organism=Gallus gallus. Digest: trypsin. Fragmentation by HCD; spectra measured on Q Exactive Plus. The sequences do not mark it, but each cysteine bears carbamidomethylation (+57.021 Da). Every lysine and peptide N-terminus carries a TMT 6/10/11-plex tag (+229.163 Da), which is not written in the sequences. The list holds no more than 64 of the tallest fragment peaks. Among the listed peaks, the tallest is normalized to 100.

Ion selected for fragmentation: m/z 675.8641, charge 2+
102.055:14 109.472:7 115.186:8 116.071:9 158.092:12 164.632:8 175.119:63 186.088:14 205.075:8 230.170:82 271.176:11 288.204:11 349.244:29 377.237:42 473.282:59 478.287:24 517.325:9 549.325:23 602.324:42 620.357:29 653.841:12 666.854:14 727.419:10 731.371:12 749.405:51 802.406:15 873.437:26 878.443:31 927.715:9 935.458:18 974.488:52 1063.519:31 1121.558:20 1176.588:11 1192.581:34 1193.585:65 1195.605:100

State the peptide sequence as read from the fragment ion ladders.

The uncharged mass of the precursor at m/z 675.8641 (2+) is 1349.714 Da.

The y ions, taken from the C-terminus, build up from water plus a proton (19.018):
y1 175.119: +156.101 = R
y2 288.204: +113.085 = L/I
y4 473.282: +185.078 = maybe A + N, or G + Q; order not shown
y5 602.324: +129.042 = E
y6 731.371: +129.047 = E
y7 802.406: +71.035 = A
y8 873.437: +71.031 = A
y9 974.488: +101.051 = T
Spacing between the final y ion and MH+: 376.23 = F with the terminal +229.16

Take a proton (1.007) as the start and read the b series from the N-terminus:
b1 377.237: +376.230 = F with the terminal +229.16
b2 478.287: +101.050 = T
b3 549.325: +71.038 = A
b4 620.357: +71.032 = A
b5 749.405: +129.048 = E
b6 878.443: +129.038 = E
b7 935.458: +57.015 = G
b8 1063.519: +128.061 = Q
b9 1176.588: +113.069 = L/I
What remains between the final b ion and the whole peptide (MH+, less water)? 156.12 = R

The spectrum is assigned to FTAAEEGQLR, calculated mass 1349.714 Da. Note that the steps do not separate L from I.

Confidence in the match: 0.99
Ion assignments: y1+ +R 175.119, y2+ +L 288.204, y4+ +GQ 473.282, y5+ +E 602.324, y6+ +E 731.371, y7+ +A 802.406, y8+ +A 873.437, y9+ +T 974.488, b1+ +F 377.237, b2+ +T 478.287, b3+ +A 549.325, b4+ +A 620.357, b5+ +E 749.405, b6+ +E 878.443, b7+ +G 935.458, b8+ +Q 1063.519, b9+ +L 1176.588, y1-NH3+ 158.092, y2-NH3+ 271.176, a1+ 349.244, precursor-H2O++ 666.854, internal GQ 186.088, immonium E 102.055, intact tag 230.170